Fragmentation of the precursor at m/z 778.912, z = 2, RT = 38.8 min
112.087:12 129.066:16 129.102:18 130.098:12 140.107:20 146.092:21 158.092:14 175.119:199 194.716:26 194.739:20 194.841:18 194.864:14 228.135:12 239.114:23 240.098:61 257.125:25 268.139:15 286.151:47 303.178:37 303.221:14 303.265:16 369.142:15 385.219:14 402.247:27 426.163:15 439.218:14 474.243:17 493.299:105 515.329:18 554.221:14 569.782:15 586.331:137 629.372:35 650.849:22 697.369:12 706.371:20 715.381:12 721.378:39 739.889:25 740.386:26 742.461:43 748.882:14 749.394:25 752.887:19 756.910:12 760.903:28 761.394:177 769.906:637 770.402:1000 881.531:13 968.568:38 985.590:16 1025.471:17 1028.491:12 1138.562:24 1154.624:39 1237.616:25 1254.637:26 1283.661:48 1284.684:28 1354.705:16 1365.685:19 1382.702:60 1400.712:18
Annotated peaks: 175.12 [y1 +R]; 303.18 [y2 +Q]; 402.25 [y3 +V]; 515.33 [y4 +L]; 629.37 [y5 +N]; 742.46 [y6 +L]; 985.59 [y8 +SR]; 493.30 [y8^2]; 586.33 [y10^2 +GE]; 650.85 [y11^2 +E]; 257.13 [b2 +QQ]; 1254.64 [b11]; 1382.70 [b12 +Q]; 158.09 [y1-NH3]; 286.15 [y2-NH3]; 385.22 [y3-NH3]; 881.53 [y7-NH3]; 968.57 [y8-NH3]; 1154.62 [y10-NH3]; 1283.66 [y11-NH3]; 706.37 [y12-NH3^2]; 239.11 [b2-H2O]; 240.10 [b2-NH3]; 369.14 [b3-NH3]; 426.16 [b4-NH3]; 554.22 [b5-H2O]; 1025.47 [b9-NH3]; 569.78 [b10-NH3^2]; 1237.62 [b11-NH3]; 1365.69 [b12-NH3]; 1354.71 [a12]; 769.91 [prec-H2O^2]; 770.40 [prec-NH3^2]; 228.14 [int(LN)]; 112.09 [R-NH3 immonium]
Putative peptide: QQEGESRLNLVQR, 0.99
Formula: C63H109N23O23
Theoretical neutral mass: 1555.8067 Da
Precursor neutral mass: 1555.809 Da
Order taken from the database: G4-E5, S6-R7

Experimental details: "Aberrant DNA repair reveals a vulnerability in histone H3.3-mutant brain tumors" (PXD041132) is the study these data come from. Biological source: Homo sapiens. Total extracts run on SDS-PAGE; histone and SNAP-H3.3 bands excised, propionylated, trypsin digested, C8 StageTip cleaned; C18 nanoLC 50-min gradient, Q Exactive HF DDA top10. Recorded for this sample: strain: U2OS; material: cells (histone gel bands from total extract). The peptides come from proteins digested with trypsin. Precursors were fragmented using HCD; instrument: Q Exactive HF.